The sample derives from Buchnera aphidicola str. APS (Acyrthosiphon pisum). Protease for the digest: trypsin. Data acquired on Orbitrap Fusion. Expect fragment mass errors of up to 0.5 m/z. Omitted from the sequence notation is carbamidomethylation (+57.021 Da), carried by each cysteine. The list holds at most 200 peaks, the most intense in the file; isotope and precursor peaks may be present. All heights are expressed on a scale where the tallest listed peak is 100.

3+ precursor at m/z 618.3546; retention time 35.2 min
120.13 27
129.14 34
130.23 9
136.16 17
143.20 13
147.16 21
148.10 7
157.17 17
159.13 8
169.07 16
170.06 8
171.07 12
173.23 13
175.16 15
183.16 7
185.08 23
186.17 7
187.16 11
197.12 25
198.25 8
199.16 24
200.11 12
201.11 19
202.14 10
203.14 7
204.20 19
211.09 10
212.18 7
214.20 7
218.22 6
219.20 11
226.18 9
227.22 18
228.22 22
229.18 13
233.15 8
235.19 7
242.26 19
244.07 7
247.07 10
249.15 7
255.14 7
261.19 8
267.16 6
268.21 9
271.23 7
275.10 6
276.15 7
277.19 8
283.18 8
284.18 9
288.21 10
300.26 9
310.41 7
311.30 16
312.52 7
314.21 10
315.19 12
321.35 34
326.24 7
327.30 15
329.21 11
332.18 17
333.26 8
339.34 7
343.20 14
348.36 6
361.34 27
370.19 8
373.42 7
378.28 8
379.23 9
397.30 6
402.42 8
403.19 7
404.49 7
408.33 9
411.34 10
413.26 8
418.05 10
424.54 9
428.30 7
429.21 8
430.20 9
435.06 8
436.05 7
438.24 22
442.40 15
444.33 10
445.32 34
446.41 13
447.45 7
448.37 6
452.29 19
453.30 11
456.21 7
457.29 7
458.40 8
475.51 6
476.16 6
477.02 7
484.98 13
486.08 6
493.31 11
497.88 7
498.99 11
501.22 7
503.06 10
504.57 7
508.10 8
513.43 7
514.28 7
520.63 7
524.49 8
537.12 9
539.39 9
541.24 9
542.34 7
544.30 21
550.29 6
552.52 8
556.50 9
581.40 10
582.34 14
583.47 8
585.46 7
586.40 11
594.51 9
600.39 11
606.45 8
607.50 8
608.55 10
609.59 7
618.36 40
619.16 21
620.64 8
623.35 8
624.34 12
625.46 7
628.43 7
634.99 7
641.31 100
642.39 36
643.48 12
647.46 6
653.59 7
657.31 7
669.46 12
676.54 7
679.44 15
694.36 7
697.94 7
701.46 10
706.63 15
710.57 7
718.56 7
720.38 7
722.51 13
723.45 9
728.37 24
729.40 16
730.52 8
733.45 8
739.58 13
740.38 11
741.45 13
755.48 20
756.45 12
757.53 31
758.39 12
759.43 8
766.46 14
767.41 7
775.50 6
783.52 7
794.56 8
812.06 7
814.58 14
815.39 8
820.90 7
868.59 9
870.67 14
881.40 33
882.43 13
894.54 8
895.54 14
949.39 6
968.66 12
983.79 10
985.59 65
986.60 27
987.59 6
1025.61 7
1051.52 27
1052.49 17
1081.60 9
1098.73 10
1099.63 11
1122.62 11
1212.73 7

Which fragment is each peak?
147.16 y1+ +K, 204.20 y2+ +G, 332.18 y3+ +Q, 445.32 y4+ +L, 544.30 y5+ +V, 641.31 y6+ +P, 321.35 y6++, 755.48 y7+ +N, 868.59 y8+ +L, 706.63 y13++, 329.21 b3+ +KSI, 442.40 b4+ +L, 757.53 b7+ +NSN, 379.23 b7++, 985.59 b9+ +LD, 493.31 b9++, 1098.73 b10+ +L, 1212.73 b11+ +N, 129.14 y1-H2O+, 187.16 y2-NH3+, 314.21 y3-H2O+, 315.19 y3-NH3+, 428.30 y4-NH3+, 199.16 b2-NH3+, 539.39 b5-NH3+, 446.41 y4+ 13C, 642.39 y6+ 13C, 756.45 y7+ 13C, 758.39 b7+ 13C, 986.60 b9+ 13C

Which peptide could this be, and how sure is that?
1) KSILNSNLDLNPVLQGK (99%)

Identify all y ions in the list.
y1, y2, y3, y4, y5, y6, y7, y8 and y13.

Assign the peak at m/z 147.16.
Peak m/z 147.16 -> y1+: the last residue (K), charge 1+.

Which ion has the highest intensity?
m/z 641.31 is assigned as y6+, that is, the last 6 residues (PVLQGK), charge 1+.